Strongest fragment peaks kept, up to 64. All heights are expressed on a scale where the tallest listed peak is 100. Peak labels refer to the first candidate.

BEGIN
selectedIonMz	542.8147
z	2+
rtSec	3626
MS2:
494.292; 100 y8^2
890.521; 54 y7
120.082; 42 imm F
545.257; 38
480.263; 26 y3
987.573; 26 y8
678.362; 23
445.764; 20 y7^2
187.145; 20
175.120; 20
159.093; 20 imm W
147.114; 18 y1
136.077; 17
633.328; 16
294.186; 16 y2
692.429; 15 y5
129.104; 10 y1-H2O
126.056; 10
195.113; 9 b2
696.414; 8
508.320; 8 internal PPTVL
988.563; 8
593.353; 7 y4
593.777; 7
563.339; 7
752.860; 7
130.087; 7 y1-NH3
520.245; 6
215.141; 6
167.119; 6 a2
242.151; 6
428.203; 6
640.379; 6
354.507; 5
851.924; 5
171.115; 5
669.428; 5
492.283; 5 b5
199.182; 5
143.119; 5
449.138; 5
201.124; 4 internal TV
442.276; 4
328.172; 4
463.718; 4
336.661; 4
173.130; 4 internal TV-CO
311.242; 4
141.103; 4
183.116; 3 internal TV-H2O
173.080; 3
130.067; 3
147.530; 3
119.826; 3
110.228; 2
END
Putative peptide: PPPTVLWFK
Chance of being right: 99%
Mods: none
Chemical formula: C56H81N11O11
Calculated mass: 1083.6117 Da
Precursor error: +2.9 ppm
Bonds covered: 7 of 8
Order taken from the database: P3-T4

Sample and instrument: The sample is from Homo sapiens. Fragment ions were generated by HCD.